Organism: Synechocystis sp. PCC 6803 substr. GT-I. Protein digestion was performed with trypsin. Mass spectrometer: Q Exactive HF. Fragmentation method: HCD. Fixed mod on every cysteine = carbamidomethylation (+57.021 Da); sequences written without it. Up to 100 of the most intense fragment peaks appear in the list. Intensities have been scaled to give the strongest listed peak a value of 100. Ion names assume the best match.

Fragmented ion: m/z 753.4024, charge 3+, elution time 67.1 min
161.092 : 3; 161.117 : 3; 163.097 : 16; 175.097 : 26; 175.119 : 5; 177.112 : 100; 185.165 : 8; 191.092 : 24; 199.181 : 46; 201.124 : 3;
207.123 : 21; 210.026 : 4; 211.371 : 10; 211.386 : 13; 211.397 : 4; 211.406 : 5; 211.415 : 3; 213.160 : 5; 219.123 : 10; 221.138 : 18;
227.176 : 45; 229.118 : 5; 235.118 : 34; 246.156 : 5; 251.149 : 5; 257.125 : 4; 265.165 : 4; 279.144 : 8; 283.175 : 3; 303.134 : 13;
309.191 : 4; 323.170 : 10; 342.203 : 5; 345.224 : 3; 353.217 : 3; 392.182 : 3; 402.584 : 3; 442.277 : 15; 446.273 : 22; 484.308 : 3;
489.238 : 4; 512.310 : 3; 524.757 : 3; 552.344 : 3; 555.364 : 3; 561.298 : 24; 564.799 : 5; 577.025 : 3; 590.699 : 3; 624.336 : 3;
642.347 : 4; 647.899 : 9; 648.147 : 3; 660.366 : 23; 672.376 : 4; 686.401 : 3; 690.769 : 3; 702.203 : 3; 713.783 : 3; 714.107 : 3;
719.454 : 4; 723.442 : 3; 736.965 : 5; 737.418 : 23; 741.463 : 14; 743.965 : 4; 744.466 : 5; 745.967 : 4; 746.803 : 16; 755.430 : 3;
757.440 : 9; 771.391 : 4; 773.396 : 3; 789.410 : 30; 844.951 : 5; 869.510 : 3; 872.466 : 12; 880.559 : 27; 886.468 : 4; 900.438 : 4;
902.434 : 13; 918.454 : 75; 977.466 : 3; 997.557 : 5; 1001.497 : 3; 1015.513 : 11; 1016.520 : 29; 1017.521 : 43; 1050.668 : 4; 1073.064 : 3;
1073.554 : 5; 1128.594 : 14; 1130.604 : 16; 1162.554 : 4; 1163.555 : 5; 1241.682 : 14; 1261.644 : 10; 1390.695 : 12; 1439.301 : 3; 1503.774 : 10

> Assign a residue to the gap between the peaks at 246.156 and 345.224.
Between the peaks lies a gap of 99.068, matching valine (V), for which the residue mass is 99.068.

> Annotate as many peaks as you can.
y1 +R: 175.119
y2 +A: 246.156
y3 +V: 345.224
y4 +T: 446.273
y5 +D: 561.298
y6 +V: 660.366
y7 +E: 789.410
y8 +E: 918.454
y9 +V: 1017.521
y10 +L: 1130.604
y11 +M: 1261.644
y12 +E: 1390.695
y13 +L: 1503.774
y15++ +GK: 844.951
y18++ +LDD: 1016.520
y19++ +L: 1073.064
b2 +IL: 227.176
b7: 755.430
b9 +LE: 997.557
b10 +M: 1128.594
b10++: 564.799
b11 +L: 1241.682
y8-H2O: 900.438
b7-H2O: 737.418
a2: 199.181
int. TV: 201.124
int. LD: 229.118

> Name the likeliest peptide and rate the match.
ILLDDGKLEMLVEEVDTVAR
Estimated probability: 99%
Apparently also in the isolation window: VLELGLPTLPIAIR (2+, m/z 752.98): b2 213.160, b3 342.203, b5 512.310, y8 880.559, y10 1050.668